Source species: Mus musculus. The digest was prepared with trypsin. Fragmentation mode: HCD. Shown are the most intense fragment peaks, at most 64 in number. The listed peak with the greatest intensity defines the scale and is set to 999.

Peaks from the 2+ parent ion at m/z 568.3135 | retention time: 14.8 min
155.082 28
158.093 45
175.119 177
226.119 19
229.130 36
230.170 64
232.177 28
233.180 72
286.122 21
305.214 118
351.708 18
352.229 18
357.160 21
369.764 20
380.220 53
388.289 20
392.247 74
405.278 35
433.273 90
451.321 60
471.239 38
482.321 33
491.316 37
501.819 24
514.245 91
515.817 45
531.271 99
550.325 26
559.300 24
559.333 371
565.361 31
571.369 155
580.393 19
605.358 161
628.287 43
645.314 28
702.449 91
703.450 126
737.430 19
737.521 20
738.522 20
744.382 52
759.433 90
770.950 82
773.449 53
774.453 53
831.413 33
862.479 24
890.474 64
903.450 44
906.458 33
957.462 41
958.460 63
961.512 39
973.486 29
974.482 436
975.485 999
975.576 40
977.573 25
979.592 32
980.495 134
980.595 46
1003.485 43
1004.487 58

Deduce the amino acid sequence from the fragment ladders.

For the precursor at m/z 568.3135 in charge state 2+, the neutral mass is 1134.612 Da.

From a start of water plus a proton (19.018), the y ions read from the C-terminal end:
y1 175.119: +156.101 = R
y(n) 531.271: +356.152 = residues left unassigned
y(n) 645.314: +114.043 = N
y(n) 744.382: +99.068 = V
Taking the last y ion from MH+ leaves 391.24 = S with the terminal +304.21

b series (read from the N-terminus; start 1.007, a proton):
b1 392.247: +391.240 = S with the terminal +304.21
b2 491.316: +99.069 = V
b3 605.358: +114.042 = N
b5 759.433: +154.075 = a gap that fits G + P (order open)
b6 890.474: +131.041 = M
b7 961.512: +71.038 = A
From the final b ion to the full peptide (MH+, water subtracted): 156.10 = R

Together the steps give [TMTpro]-SVN[154.075 Da]MAR, with each open stretch written as its mass.

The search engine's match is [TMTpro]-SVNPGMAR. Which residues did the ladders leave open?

154.075: PG, 154.074 by calculation
The peptide's calculated mass is 1134.614 Da.

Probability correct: 99%
Annotation:
158.093,y1-NH3+
175.119,y1+
229.130,y2-NH3+
286.122,internal PGM
305.214,whole tag
357.160,internal PGMA
392.247,b1+
491.316,b2+
514.245,y5-NH3+
531.271,y5+
605.358,b3+
628.287,y6-NH3+
645.314,y6+
744.382,y7+
759.433,b5+
862.479,a6+
890.474,b6+
961.512,b7+